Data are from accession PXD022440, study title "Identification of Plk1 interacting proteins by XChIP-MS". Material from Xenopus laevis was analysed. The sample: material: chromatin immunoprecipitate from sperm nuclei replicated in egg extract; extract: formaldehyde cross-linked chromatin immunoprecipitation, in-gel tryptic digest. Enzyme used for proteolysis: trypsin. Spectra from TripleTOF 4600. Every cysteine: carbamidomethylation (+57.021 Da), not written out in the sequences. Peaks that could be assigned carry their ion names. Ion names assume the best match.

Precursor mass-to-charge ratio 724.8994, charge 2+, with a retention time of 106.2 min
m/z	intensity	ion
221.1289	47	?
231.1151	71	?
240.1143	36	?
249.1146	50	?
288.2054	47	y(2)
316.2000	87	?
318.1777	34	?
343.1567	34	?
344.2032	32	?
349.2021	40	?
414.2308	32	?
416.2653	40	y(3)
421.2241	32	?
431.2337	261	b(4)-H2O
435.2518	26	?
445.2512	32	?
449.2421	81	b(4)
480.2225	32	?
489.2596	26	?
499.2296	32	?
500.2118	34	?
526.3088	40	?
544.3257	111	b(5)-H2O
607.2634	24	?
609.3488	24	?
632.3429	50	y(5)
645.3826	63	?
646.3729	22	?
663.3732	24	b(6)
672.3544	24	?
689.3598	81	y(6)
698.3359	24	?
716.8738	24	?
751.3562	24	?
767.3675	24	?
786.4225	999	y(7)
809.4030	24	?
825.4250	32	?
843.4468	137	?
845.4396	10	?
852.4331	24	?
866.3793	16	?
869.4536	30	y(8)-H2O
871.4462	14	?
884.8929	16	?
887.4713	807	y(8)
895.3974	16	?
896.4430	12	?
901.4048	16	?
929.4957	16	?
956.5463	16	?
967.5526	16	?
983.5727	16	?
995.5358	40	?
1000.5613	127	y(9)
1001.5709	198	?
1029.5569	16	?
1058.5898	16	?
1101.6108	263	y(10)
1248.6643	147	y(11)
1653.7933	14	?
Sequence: SLFTITPGSEQIR 99%
Modified residues: none
Elemental formula: C64H105N17O21
Precursor error: +11.8 ppm
Explained intensity: 65%
Backbone bonds with an ion: 9 of 12
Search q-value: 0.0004
From protein: Aconitate hydratase, mitochondrial (aco2.S, Q6DKB9)
Position in protein: 414-426
Observed mass: 1447.784 Da